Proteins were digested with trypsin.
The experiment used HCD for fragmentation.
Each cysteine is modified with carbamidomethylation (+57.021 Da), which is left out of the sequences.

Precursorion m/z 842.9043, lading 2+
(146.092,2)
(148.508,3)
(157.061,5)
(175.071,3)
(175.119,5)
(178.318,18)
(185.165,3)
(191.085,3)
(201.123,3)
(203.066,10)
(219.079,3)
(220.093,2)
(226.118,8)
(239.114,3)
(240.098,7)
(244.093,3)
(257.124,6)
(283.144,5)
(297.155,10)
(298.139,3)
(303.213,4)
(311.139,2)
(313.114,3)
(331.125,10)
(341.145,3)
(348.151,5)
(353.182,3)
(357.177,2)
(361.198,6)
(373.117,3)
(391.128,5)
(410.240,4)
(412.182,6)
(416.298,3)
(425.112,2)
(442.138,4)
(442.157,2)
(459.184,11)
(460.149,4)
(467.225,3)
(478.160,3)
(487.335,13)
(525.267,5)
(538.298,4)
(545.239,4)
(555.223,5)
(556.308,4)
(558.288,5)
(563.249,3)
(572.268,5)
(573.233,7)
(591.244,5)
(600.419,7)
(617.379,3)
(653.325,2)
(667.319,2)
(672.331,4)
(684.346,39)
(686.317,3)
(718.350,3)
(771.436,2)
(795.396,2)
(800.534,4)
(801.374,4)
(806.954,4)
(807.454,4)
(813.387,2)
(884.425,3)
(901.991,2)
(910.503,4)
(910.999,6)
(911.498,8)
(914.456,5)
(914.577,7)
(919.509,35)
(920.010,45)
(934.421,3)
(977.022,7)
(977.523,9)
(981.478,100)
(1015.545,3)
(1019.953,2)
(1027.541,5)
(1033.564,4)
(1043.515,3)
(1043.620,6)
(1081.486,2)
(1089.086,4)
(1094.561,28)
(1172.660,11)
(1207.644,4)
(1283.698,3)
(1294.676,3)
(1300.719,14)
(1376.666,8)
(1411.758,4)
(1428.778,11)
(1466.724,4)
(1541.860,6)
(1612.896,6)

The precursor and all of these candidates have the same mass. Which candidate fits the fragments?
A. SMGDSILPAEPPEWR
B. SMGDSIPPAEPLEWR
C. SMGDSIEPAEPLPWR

(A)

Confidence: high, 99%
Matched peaks: 981.48 y8, 684.35 y5, 1094.56 y9, 573.23 b6-H2O, 361.20 y2, 391.13 b4, 591.24 b6, 175.12 y1, 801.37 b8, 1207.64 y10, 1466.72 y13, 460.15 b5-H2O, 563.25 a6, 1294.68 y11, 191.09 a2, 478.16 b5, 219.08 b2, 686.32 b7-H2O, 884.43 y7, 298.14 internal-PAE, 373.12 b4-H2O, 667.32 y5-NH3, 813.39 y6